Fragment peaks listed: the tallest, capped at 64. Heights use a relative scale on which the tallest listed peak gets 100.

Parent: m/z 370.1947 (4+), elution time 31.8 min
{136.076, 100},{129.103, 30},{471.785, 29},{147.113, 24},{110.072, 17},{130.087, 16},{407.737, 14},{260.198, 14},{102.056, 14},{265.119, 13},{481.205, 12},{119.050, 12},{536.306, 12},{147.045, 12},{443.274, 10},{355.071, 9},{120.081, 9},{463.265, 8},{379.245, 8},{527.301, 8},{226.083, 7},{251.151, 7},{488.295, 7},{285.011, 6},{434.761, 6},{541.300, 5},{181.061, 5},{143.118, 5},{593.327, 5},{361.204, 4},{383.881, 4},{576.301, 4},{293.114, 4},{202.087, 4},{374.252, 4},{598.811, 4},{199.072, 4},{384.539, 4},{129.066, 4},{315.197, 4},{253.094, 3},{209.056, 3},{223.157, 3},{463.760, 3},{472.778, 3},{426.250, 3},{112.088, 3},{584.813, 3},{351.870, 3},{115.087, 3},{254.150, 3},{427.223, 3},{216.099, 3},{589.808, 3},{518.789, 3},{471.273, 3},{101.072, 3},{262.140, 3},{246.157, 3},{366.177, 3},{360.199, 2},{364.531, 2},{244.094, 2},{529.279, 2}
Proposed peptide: YENEGQRINARK
Estimated confidence: almost certain, 99%
Mods: none; Molecular formula: C61H100N22O21; Calculated mass: 1476.7433 Da; Explained intensity: 58%; Protein match: SH3 domain-containing YSC84-like protein 1 (SH3YL1, Q96HL8); Position in protein: 214-225; Protein's organism: Homo sapiens; Neutral mass: 1476.750 Da
Fragment assignments: 147.113: y1 | 374.252: y3 | 488.295: y4 | 379.245: y6++ | 443.274: y7++ | 471.785: y8++ | 536.306: y9++ | 593.327: y10++ | 293.114: b2 | 129.103: y1-H2O | 130.087: y1-NH3 | 471.273: y4-NH3 | 434.761: y7-NH3++ | 527.301: y9-H2O++ | 584.813: y10-NH3++ | 265.119: a2 | 216.099: EN-CO internal | 226.083: EN-H2O internal | 244.094: EN internal | 101.072: imm Q | 102.056: imm E | 112.088: imm R-NH3 | 136.076: imm Y

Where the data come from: Sample origin: Homo sapiens. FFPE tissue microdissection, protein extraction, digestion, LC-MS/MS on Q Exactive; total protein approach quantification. The sample: material: colorectal tissue, microdissected cells (FFPE); clinical group: cancer. Digestion: trypsin. Fragmentation was done with HCD.